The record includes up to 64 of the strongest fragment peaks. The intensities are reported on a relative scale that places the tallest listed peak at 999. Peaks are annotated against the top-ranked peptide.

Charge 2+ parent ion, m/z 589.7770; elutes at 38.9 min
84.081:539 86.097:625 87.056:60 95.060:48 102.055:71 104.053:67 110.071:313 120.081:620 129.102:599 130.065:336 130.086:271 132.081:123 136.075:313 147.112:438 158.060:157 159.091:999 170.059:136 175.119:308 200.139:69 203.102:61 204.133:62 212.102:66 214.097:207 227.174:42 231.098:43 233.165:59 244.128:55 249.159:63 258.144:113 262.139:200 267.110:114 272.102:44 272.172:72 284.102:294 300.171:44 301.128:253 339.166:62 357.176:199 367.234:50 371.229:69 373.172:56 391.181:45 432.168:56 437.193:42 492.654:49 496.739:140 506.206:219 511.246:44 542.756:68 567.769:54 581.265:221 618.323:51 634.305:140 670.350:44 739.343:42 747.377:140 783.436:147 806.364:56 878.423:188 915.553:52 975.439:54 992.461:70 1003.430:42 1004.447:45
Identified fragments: 84.08 = imm K-NH3; 86.10 = imm L/I; 87.06 = imm N; 102.06 = imm E; 104.05 = imm M; 129.10 = y1-H2O+; 130.09 = y1-NH3+; 147.11 = y1+; 159.09 = imm W; 244.13 = y2-H2O+; 262.14 = y2+; 284.10 = b2-NH3+; 301.13 = b2+; 373.17 = y3-H2O+; 391.18 = y3+; 432.17 = b3+; 496.74 = y8++; 506.21 = y4+; 581.27 = precursor-NH3++; 634.31 = y5+; 747.38 = y6+; 878.42 = y7+; 975.44 = y8-NH3+; 992.46 = y8+
Best match: WNMLKDEDK [0.99]
Molecular formula: C51H79N13O17S; Monoisotopic mass: 1177.5438 Da; Precursor error: -3.7 ppm; Bonds covered: 8 of 8; From protein: Transportin-1 (TNPO1, Q92973); Protein positions: 581-589; Organism: Homo sapiens; Neutral mass: 1177.539 Da

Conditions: The biological source of the sample is Homo sapiens. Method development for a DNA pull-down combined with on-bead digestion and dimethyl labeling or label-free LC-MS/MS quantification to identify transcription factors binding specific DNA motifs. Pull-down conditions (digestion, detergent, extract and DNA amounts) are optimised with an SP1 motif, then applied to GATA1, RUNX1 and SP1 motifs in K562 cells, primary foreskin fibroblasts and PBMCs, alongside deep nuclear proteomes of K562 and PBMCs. Sample conditions: strain: K562; treatment: none (nuclear proteome); extract: nuclear extract, FASP digest; method: label-free, SAX fractionation; fraction: SAX pH 6. The peptides come from proteins digested with trypsin. Dissociation method: HCD.